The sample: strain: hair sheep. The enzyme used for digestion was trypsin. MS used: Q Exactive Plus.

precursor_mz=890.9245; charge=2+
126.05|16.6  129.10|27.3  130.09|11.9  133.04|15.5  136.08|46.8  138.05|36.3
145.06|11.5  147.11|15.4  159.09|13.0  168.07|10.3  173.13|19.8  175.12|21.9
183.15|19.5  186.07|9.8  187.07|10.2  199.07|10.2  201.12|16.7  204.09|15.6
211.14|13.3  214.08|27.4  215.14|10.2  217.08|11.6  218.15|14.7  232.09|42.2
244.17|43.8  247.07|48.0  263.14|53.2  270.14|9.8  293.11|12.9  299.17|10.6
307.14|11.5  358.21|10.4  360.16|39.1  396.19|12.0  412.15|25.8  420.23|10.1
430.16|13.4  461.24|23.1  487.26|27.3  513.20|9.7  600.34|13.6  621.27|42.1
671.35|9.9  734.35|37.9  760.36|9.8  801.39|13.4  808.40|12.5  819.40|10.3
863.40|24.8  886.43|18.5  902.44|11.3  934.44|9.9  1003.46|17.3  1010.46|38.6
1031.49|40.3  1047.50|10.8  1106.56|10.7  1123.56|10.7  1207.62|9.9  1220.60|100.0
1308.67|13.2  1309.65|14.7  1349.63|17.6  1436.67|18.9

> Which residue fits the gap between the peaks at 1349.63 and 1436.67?
The gap comes to 87.04. The residue that fits is serine (S), residue mass 87.03.

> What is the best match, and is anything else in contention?
SGSLSEPIFELC[+57.0215]GADAK
Probability correct: 0.99

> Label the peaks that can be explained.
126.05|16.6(none)  129.10|27.3(y1-H2O)  130.09|11.9(y1-NH3)  133.04|15.5(imm C(cam))  136.08|46.8(none)  138.05|36.3(none)
145.06|11.5(b2)  147.11|15.4(y1)  159.09|13.0(none)  168.07|10.3(none)  173.13|19.8(none)  175.12|21.9(none)
183.15|19.5(none)  186.07|9.8(none)  187.07|10.2(none)  199.07|10.2(none)  201.12|16.7(y2-NH3)  204.09|15.6(none)
211.14|13.3(none)  214.08|27.4(b3-H2O)  215.14|10.2(none)  217.08|11.6(none)  218.15|14.7(y2)  232.09|42.2(b3)
244.17|43.8(none)  247.07|48.0(none)  263.14|53.2(none)  270.14|9.8(none)  293.11|12.9(none)  299.17|10.6(none)
307.14|11.5(none)  358.21|10.4(internal PIF)  360.16|39.1(none)  396.19|12.0(none)  412.15|25.8(none)  420.23|10.1(none)
430.16|13.4(none)  461.24|23.1(y5)  487.26|27.3(none)  513.20|9.7(none)  600.34|13.6(internal PIFEL)  621.27|42.1(y6)
671.35|9.9(none)  734.35|37.9(y7)  760.36|9.8(none)  801.39|13.4(none)  808.40|12.5(none)  819.40|10.3(none)
863.40|24.8(none)  886.43|18.5(none)  902.44|11.3(none)  934.44|9.9(none)  1003.46|17.3(none)  1010.46|38.6(y9)
1031.49|40.3(none)  1047.50|10.8(b10)  1106.56|10.7(none)  1123.56|10.7(none)  1207.62|9.9(none)  1220.60|100.0(y11)
1308.67|13.2(none)  1309.65|14.7(none)  1349.63|17.6(y12)  1436.67|18.9(y13)
Probable co-eluting peptide: MDLLTTVQAHYTYPK [z=2] - 244.17 -> y2, 247.07 -> b2, 360.16 -> b3, 808.40 -> y6, 1106.56 -> y9, 1207.62 -> y10